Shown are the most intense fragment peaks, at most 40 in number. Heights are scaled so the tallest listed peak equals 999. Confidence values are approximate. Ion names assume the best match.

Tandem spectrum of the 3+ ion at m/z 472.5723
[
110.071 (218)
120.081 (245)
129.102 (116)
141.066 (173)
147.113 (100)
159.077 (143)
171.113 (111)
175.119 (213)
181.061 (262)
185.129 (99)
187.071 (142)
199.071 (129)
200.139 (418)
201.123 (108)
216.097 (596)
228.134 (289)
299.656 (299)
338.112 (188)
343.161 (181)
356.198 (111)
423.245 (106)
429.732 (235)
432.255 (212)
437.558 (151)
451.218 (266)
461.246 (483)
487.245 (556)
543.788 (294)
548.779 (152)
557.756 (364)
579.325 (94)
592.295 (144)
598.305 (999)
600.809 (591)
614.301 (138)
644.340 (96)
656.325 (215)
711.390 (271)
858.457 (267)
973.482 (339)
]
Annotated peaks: 110.071 = imm H, 120.081 = imm F, 141.066 = int SA-18, 159.077 = int SA, 175.119 = y1, 199.071 = b2-17, 200.139 = int NL-28, 216.097 = b2, 228.134 = int NL, 299.656 = y5^2, 343.161 = int NLD, 356.198 = y6^2, 429.732 = y7^2, 461.246 = y4, 487.245 = y8^2, 543.788 = y9^2, 592.295 = y10-17^2, 598.305 = y5, 600.809 = y10^2, 656.325 = y11-17^2, 711.390 = y6, 858.457 = y7, 973.482 = y8
Proposed sequence: SQNLDFIHSAQR
ID confidence: almost certain, 99%
Modified residues: none; Chemical formula: C60H94N20O20; Theoretical neutral mass: 1414.6953 Da; Precursor error: -0.2 ppm; Matched intensity: 73%; Cleavages seen: 8 of 11; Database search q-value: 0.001; Species: Pseudomonas aeruginosa; Measured neutral mass: 1414.695 Da

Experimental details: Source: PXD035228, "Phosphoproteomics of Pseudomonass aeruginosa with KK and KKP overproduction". Species sampled: Pseudomonas aeruginosa PAO1. Sample conditions: strain: PAO1; genotype: overexpression of pfkA-pfkB-pfpC (KKP) from pHERD20T; treatment: L-arabinose induction; medium: LB with ampicillin. The proteins were cleaved with trypsin. For these measurements the instrument was Q Exactive HF and fragmentation was done by HCD.